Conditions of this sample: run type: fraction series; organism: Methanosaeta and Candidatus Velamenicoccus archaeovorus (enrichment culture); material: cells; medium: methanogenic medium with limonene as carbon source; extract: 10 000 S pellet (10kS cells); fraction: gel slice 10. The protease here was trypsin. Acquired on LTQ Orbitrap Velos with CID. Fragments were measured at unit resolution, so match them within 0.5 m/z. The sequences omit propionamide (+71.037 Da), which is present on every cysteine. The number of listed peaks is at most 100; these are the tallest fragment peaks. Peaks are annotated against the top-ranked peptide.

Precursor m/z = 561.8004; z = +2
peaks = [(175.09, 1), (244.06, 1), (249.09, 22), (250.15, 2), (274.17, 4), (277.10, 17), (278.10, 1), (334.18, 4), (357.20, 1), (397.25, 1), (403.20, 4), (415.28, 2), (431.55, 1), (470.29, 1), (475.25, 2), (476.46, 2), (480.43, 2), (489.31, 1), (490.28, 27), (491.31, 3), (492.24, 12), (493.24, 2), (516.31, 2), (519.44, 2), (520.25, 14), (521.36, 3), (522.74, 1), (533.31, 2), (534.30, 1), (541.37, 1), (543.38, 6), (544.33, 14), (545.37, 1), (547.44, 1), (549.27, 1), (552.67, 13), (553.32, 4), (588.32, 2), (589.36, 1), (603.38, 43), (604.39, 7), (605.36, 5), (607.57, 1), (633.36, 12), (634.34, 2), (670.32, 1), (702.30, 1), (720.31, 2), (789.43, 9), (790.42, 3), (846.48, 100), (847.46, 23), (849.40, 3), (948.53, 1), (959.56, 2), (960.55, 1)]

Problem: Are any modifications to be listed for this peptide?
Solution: The answer is no.

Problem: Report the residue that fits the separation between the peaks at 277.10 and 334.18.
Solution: A residue mass of 57.02, that of glycine (G), matches the observed gap of 57.08.

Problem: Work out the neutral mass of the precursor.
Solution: Evaluating 2 × (m/z − 1.00728) gives 1121.586 Da.

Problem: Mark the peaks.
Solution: 249.09 a2, 274.17 y2, 277.10 b2, 334.18 b3, 403.20 y3, 490.28 y4, 491.31 y4 M+1, 492.24 a4, 520.25 b4, 521.36 b4 M+1, 552.67 precursor-18(2+), 603.38 y5, 604.39 y5 M+1, 633.36 b5, 634.34 b5 M+1, 789.43 y6, 790.42 y6 M+1, 846.48 y7, 847.46 y7 M+1, 849.40 b7, 959.56 y8, 960.55 y8 M+1

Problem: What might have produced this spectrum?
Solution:
  YLGWLSEVR [almost certain]

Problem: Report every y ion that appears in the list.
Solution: y2, y3, y4, y5, y6, y7 and y8.